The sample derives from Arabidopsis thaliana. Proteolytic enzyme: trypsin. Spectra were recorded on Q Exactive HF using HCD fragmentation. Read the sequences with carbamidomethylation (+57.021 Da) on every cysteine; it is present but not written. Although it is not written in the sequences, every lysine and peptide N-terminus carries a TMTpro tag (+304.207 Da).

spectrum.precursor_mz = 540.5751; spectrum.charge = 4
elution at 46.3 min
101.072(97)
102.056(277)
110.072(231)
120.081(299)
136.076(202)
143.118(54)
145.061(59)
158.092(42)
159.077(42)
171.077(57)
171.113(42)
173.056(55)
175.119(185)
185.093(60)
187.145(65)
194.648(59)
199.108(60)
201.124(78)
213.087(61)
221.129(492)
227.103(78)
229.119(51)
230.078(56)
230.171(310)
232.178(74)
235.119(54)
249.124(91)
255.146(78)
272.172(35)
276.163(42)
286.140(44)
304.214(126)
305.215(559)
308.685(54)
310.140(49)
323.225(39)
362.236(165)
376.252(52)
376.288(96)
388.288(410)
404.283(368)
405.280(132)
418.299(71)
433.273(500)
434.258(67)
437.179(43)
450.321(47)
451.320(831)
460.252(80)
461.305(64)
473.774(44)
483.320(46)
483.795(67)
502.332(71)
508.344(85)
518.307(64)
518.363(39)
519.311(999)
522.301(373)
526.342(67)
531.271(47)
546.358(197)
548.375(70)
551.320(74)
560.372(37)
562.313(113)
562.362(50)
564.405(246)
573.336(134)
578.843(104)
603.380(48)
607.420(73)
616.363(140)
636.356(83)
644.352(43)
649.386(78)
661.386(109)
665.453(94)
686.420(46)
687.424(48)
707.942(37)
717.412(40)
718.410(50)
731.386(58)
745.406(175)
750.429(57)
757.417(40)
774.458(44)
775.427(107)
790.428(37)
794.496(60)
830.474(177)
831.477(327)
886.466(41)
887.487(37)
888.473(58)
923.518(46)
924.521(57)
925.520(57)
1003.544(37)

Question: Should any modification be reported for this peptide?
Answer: No, none to report.

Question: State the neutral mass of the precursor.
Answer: 2158.271 Da, calculated as (m/z − 1.00728) × 4.

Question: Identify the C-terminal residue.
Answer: The residue is lysine (K).

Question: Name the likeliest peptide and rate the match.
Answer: VDPETSKETLK 99%

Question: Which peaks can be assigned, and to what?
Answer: 519.311 [b2], 451.320 [y1], 305.215 [whole tag], 404.283 [b1], 102.056 [Imm-E], 564.405 [y2], 745.406 [b4], 616.363 [b3], 376.288 [a1], 665.453 [y3], 649.386 [int SKE], 794.496 [y4], 750.429 [int ETSK], 717.412 [a4], 707.942 [y7^2]
Another precursor seems to contribute: GALDGGLDIPHSDKR [z=4] - 175.119 [y1], 433.273 [b2], 546.358 [b3], 607.420 [y2], 661.386 [b4], 718.410 [b5], 775.427 [b6], 1003.544 [b8]